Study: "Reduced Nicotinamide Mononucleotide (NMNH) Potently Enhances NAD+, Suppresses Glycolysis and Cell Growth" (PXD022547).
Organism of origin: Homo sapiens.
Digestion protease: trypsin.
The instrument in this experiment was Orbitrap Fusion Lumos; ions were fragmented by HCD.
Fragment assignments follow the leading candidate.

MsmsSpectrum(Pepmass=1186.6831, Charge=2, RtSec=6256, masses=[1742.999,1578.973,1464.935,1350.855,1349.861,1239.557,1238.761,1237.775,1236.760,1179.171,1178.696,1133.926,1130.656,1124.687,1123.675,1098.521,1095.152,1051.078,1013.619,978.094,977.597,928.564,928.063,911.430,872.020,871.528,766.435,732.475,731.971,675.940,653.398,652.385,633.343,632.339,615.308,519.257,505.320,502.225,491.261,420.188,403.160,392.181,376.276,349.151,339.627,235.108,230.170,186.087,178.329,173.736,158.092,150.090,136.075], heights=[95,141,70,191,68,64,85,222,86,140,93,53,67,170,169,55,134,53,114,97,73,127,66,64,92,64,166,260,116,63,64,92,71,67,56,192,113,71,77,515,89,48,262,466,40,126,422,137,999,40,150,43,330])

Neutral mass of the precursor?
Multiplying (m/z − 1.00728) by 2 gives a neutral mass of 2371.352 Da.

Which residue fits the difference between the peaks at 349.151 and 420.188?
A gap of 71.037 fits alanine (A), residue mass 71.037.

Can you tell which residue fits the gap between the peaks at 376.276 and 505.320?
The step is 129.044; glutamate (E) has residue mass 129.043 and matches it.

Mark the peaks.
mz,ion
376.276,y1 +K[TMT6plex]
505.320,y2 +E
652.385,y3 +F
766.435,y4 +N
1123.675,y5 +K[TMT6plex]
1236.760,y6 +L
1349.861,y7 +I
731.971,y8++ +I
186.087,b2 +NA
349.151,b3 +Y
420.188,b4 +A
519.257,b5 +V
632.339,b6 +L
403.160,b4-NH3
502.225,b5-NH3
615.308,b6-NH3
158.092,a2
491.261,a5
235.108,int(AY)
392.181,int(LYD)
136.075,Y immonium
230.170,cleaved tag
1124.687,y5 iso1

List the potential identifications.
NAYAVLYDIILK[TMT6plex]NFEK[TMT6plex] (very strong)